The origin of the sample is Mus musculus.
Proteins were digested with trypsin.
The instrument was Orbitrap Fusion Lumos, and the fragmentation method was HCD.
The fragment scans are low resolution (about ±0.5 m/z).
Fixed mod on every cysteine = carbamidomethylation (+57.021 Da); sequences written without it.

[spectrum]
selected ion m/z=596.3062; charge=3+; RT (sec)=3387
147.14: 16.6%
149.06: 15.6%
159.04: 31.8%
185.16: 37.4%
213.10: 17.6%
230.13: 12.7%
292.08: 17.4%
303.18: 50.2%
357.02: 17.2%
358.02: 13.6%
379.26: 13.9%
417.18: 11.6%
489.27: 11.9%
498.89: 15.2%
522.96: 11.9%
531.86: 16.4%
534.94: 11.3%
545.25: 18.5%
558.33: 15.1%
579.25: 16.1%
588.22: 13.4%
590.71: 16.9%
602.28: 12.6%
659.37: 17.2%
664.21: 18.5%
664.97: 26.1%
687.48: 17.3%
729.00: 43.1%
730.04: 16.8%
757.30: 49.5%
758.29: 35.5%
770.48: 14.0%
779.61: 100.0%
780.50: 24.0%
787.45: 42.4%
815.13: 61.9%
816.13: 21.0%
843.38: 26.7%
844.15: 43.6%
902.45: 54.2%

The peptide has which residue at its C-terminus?
It is arginine (R).

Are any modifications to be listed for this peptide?
None.

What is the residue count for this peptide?
The peptide has 16 residues.

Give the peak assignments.
303.18 y2 +QR, 489.27 y4 +AD, 602.28 y5 +L, 664.21 y11^2+, 729.00 y12^2+ +E, 779.61 y13^2+ +T, 815.13 y14^2+ +A, 843.38 y15^2+ +G, 159.04 b2 +TG, 230.13 b3 +A, 770.48 y13-18^2+

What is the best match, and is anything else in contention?
TGATENQRVEVLADQR
Match confidence: very strong, 99%

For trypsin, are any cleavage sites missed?
Missed after R8; count 1.